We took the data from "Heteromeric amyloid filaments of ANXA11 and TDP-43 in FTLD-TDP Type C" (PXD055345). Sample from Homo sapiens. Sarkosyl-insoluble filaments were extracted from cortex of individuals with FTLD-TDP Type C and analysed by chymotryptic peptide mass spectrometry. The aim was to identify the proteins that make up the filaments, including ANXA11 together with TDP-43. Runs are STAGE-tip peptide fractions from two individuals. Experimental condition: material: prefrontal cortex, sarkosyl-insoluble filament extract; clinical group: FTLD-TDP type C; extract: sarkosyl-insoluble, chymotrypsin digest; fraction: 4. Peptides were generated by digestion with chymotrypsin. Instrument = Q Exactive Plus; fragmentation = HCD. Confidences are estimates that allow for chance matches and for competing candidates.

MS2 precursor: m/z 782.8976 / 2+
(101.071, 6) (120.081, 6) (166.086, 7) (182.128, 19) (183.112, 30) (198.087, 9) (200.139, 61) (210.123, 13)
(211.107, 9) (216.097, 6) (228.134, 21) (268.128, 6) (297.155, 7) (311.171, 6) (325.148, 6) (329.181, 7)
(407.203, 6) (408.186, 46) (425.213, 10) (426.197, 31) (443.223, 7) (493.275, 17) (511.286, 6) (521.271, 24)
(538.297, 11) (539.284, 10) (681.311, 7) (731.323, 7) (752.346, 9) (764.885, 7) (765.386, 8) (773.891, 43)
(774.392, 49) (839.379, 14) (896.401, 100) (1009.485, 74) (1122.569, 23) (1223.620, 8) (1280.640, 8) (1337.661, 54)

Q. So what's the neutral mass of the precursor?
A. 1563.781 Da [(m/z − 1.00728) × 2].

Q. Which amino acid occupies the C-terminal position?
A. Phenylalanine (F).

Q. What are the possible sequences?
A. {"QVGGTIIGSARC[Carbamidomethyl]QAF": "99%"}

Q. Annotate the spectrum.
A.
y1	166.09
y5	681.31
y6	752.35
y7	839.38
y8	896.40
y9	1009.49
y10	1122.57
y11	1223.62
y12	1280.64
y13	1337.66
b2	228.13
b5	443.22
b2-H2O	210.12
b2-NH3	211.11
b3-NH3	268.13
b4-NH3	325.15
b5-H2O	425.21
b5-NH3	426.20
b6-H2O	538.30
b6-NH3	539.28
a1	101.07
a2	200.14
parent-H2O^2+	773.89
GGT-H2O internal	198.09
GGT internal	216.10
GGTI internal	329.18
imm. F	120.08
parent-H2O^2+ M+1	774.39